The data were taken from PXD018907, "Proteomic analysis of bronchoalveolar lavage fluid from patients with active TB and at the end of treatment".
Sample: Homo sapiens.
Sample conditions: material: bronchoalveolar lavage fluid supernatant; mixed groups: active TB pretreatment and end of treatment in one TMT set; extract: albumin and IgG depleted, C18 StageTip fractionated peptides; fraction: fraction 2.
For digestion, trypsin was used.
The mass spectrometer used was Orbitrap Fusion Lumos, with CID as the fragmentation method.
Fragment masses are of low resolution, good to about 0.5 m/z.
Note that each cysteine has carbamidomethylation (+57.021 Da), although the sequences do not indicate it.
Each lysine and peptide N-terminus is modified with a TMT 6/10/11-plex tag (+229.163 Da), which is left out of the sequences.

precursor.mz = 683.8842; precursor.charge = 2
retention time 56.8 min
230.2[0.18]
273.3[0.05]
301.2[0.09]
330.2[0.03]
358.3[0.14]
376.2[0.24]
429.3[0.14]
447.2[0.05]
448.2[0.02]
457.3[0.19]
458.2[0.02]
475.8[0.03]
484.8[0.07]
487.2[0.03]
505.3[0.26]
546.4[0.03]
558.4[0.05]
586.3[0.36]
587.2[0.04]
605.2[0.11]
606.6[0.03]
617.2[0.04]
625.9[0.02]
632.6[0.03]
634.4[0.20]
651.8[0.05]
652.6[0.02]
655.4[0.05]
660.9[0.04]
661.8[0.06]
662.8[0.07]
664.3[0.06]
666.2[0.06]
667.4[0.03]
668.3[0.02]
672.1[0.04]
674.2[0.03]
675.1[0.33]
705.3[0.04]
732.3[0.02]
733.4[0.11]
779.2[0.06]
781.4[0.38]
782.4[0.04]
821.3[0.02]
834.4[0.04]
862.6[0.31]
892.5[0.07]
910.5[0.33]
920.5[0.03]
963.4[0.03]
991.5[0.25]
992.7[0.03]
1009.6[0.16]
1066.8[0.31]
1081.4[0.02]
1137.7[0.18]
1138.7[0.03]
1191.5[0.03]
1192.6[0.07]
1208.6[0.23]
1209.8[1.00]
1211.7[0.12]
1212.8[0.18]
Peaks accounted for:
mz,ion
376.2,y1
505.3,y2
634.4,y3
781.4,y4
910.5,y5
1009.6,y6
1066.8,y7
301.2,b1
358.3,b2
457.3,b3
586.3,b4
733.4,b5
862.6,b6
991.5,b7
892.5,y5-H2O
273.3,a1
330.2,a2
429.3,a3
834.4,a6
675.1,p-H2O²⁺
458.2,b3+i
587.2,b4+i
782.4,y4+i
992.7,b7+i
Ranked matches: {"AGVEFEEK": "99%"}
PTMs: only the fixed ones | Molecular formula: C56[13C]8H101N11[15N]2O19 | Calculated monoisotopic mass: 1365.7546 Da | Error: -0.5 ppm | Share of listed intensity explained: 56% | Bonds covered: 7 of 7 | Observed mass: 1365.754 Da | Peptide ends: one end was not made by the enzyme | Residues the ladder does not order: none